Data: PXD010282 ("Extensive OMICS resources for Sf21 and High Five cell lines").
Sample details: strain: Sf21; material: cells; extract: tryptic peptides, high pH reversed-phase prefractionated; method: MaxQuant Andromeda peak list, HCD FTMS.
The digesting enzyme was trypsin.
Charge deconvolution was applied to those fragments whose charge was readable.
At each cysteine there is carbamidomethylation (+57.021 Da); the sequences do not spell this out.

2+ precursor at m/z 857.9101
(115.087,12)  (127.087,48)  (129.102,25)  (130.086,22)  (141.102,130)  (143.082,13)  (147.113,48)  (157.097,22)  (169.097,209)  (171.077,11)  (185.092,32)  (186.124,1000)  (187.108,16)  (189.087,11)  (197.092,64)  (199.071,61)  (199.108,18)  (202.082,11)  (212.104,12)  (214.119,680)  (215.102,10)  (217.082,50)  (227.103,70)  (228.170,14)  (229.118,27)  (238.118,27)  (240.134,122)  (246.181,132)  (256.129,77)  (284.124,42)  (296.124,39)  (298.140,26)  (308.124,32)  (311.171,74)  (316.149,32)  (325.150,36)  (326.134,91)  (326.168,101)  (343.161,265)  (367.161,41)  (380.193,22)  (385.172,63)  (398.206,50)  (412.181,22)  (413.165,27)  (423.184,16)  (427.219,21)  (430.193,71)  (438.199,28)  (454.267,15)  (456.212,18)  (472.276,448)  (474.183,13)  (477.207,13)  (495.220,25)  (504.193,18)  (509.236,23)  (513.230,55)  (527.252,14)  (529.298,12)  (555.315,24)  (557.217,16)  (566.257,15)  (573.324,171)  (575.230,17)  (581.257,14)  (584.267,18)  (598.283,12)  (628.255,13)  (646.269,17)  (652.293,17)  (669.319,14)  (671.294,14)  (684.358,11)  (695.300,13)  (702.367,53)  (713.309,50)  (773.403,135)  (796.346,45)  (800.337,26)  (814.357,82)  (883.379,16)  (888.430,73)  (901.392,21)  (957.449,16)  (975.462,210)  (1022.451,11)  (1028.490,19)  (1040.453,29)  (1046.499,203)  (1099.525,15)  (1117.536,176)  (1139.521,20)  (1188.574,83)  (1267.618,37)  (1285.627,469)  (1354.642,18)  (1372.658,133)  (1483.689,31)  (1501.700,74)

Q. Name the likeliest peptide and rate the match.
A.
1. NVESPAAASDAETPEVK (prob. 99%)

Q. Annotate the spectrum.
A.
* 186.124 = a2
* 214.119 = b2
* 1285.627 = y13
* 472.276 = y4
* 343.161 = b3
* 975.462 = y9
* 169.097 = internal PA
* 1046.499 = y10
* 1117.536 = y11
* 573.324 = y5
* 773.403 = y7
* 1372.658 = y14
* 246.181 = y2
* 141.102 = internal PA-CO
* 240.134 = internal PAA
* 326.168 = internal PEV
* 326.134 = b3-NH3
* 1188.574 = y12
* 256.129 = internal SPA
* 311.171 = internal PAAA
* 1501.700 = y15
* 888.430 = y8
* 430.193 = b4
* 227.103 = internal PE
* 197.092 = b2-NH3
* 385.172 = internal ESPA
* 199.071 = internal ES-H2O
* 513.230 = internal PAAASD
* 702.367 = y6
* 398.206 = internal PAAAS
* 217.082 = internal ES
* 147.113 = y1
* 1267.618 = y13-H2O
* 325.150 = b3-H2O
* 316.149 = internal VES
* 185.092 = internal SP
* 1483.689 = y15-H2O
* 413.165 = b4-NH3
* 229.118 = internal VE
* 238.118 = internal SPA-H2O
* 298.140 = internal VES-H2O
* 129.102 = y1-H2O
* 555.315 = y5-H2O
* 509.236 = b5-H2O
* 130.086 = y1-NH3
* 412.181 = b4-H2O
* 157.097 = internal SP-CO
* 427.219 = internal TPEV
* 1028.490 = y10-H2O
* 1354.642 = y14-H2O
* 199.108 = internal TP
* 652.293 = b7-NH3
* 957.449 = y9-H2O
* 454.267 = y4-H2O
* 1099.525 = y11-H2O
* 228.170 = y2-H2O
* 669.319 = b7
* 581.257 = b6-NH3
* 143.082 = internal AA
* 598.283 = b6
* 115.087 = internal AA-CO
* 684.358 = y6-H2O
* 189.087 = internal ES-CO

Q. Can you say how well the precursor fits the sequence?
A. Calculation gives m/z 857.9101, hence an error of 0.0 ppm.